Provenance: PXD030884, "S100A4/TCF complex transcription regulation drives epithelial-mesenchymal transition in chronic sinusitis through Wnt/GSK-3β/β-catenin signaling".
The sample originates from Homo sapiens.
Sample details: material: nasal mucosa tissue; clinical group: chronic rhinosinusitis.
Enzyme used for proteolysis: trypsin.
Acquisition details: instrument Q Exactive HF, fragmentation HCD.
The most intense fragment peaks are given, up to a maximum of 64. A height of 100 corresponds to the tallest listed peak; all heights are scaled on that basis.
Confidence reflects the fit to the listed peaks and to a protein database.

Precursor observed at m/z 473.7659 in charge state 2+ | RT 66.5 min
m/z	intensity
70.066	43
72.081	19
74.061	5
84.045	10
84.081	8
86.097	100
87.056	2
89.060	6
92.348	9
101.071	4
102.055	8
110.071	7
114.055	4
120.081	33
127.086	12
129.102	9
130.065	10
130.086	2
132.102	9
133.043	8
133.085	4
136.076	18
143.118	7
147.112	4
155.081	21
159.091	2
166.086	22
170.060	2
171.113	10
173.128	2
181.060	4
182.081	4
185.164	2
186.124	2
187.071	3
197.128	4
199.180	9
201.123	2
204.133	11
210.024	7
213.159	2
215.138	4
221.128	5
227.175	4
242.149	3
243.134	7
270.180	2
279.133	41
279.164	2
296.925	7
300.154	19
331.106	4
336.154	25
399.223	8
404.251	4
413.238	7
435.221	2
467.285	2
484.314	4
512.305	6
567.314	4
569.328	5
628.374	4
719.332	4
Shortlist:
1. LGELVVGPY (99%)
Calculated monoisotopic mass: 945.5171 Da
Matched intensity: 61%
Protein: Collagen alpha-1(XII) chain (COL12A1, Q99715)
Observed mass: 945.517 Da
Peptide ends: one end was not made by the enzyme
Order not shown by the fragments: L1-G2
Interpreted peaks:
mz,ion
86.097,L/I immonium
70.066,P immonium
279.133,y2
336.154,y3
155.081,GP internal
300.154,b3
72.081,V immonium
136.076,Y immonium
127.086,GP-CO internal
171.113,b2
84.045,E-H2O immonium
399.223,GELV internal
102.055,E immonium
243.134,EL internal
143.118,a2
413.238,b4
512.305,b5
182.081,y1
484.314,a5
215.138,EL-CO internal
187.071,GE internal
435.221,y4
213.159,LV internal
185.164,LV-CO internal